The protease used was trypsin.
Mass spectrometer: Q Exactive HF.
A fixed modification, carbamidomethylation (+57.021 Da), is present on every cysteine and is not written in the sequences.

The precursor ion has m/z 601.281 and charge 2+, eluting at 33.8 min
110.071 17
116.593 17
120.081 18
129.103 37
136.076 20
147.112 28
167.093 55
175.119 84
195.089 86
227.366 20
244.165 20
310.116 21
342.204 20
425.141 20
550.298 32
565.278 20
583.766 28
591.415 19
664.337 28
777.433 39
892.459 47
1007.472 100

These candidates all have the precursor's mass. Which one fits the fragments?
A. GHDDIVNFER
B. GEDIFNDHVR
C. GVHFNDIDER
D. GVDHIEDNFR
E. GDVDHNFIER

The answer is A, GHDDIVNFER. Per candidate, the matched b and y ions number 9 for A, 1 for B, 1 for C, 1 for D and 1 for E.

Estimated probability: 99%
Ions assigned: 1007.472: y8 | 195.089: b2 | 175.119: y1 | 167.093: a2 | 892.459: y7 | 777.433: y6 | 664.337: y5 | 310.116: b3 | 565.278: y4 | 425.141: b4 | 120.081: F immonium | 110.071: H immonium